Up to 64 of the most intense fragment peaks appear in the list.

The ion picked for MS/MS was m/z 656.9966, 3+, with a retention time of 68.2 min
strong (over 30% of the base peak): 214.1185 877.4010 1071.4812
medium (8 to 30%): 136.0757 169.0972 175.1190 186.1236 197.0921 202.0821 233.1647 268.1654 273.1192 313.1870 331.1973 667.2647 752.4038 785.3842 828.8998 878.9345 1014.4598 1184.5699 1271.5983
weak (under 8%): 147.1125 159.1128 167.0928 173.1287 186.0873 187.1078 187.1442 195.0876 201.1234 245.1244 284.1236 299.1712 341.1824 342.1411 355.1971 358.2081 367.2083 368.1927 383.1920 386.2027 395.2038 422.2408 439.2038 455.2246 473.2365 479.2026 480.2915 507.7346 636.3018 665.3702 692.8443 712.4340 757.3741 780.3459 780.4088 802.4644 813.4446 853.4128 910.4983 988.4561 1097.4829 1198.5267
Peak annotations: 175.1190 y1, 479.2026 y4, 667.2647 y6, 780.3459 y7, 877.4010 y8, 439.2038 y8^2, 1014.4598 y9, 507.7346 y9^2, 1071.4812 y10, 1184.5699 y11, 1271.5983 y12, 636.3018 y12^2, 692.8443 y13^2, 785.3842 y16^2, 828.8998 y17^2, 214.1185 b2, 313.1870 b3, 197.0921 b2-NH3, 383.1920 b4-NH3, 780.4088 b17-H2O^2, 186.1236 a2, 159.1128 internal VS-CO, 167.0928 internal GH-CO, 169.0972 internal VS-H2O, 173.1287 internal IS-CO, 186.0873 internal GGA, 187.1078 internal VS, 195.0876 internal GH, 201.1234 internal IS, 202.0821 internal SGG, 268.1654 internal PIG, 273.1192 internal SGGA, 299.1712 internal GGAI, 395.2038 internal SLGH
Plausible peptides:
- VNVSGGAISLGHPIGMSGC[Carbamidomethyl]R	near certain, 99%
Molecular formula: C81H137N27O26S2
Calculated mass: 1967.9669 Da
Matched intensity: 77%
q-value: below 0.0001
Stretches of unproven order: V1-N2, G5-A7, G15-M16, S17-C19

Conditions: The biological source of the sample is Dicentrarchus labrax. Recorded for this sample: material: liver; time: 85 days of feeding. Digestion of the proteins employed trypsin. Measurements were performed with Q Exactive as the instrument.